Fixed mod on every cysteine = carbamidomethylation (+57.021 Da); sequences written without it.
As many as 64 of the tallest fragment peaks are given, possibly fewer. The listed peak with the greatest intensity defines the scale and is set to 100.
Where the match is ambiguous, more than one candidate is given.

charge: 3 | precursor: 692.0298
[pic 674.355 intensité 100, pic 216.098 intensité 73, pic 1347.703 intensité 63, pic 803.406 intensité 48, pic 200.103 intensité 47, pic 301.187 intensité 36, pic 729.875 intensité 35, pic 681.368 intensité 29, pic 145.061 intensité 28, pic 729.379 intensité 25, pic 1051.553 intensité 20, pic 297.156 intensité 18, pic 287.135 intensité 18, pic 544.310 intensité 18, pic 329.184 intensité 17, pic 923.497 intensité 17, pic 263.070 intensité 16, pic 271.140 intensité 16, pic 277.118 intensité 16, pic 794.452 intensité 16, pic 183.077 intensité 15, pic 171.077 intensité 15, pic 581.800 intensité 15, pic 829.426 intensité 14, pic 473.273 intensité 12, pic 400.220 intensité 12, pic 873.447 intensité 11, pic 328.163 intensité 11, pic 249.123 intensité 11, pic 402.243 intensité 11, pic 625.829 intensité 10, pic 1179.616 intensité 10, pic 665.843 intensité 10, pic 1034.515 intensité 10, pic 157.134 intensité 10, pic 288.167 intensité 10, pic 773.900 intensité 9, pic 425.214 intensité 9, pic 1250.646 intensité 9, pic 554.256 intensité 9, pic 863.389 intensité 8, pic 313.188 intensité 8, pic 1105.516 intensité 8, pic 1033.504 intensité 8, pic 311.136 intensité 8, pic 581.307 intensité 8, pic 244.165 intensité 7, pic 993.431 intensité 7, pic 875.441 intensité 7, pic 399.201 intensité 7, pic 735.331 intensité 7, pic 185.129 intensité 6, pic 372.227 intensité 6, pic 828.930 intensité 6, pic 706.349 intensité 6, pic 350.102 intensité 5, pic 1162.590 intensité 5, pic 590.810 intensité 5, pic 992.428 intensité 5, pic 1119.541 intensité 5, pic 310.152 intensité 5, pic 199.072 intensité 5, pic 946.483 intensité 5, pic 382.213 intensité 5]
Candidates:
1. SGAIAQAQPAQQEIHAATGPK: very high, 99%
Formula: C88H144N28O30; Backbone bonds with an ion: 16 of 20; Neutral mass: 2073.068 Da
Fragment annotation:
145.061: b2
157.134: int AI-CO
185.129: int AI
200.103: int AQ
216.098: b3
244.165: y2
271.140: int AQA
297.156: int AQP
301.187: y3
313.188: int IAQ
328.163: int QAQ
329.184: b4
372.227: a5
382.213: b5-H2O
399.201: int AQAQ
400.220: b5
425.214: int QAQP
473.273: y5
544.310: y6
554.256: int PAQQE
581.307: b7-H2O
581.800: y11-NH3 2+
625.829: y12 2+
665.843: y13-NH3 2+
674.355: y13 2+
681.368: y7
729.379: y14-H2O 2+
729.875: y14-NH3 2+
773.900: y15 2+
794.452: y8
828.930: y16-H2O 2+
829.426: y16-NH3 2+
873.447: y17 2+
923.497: y9
1051.553: y10
1162.590: y11-NH3
1179.616: y11
1250.646: y12
1347.703: y13

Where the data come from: Enzyme used for proteolysis: trypsin. MS/MS fragmentation: HCD.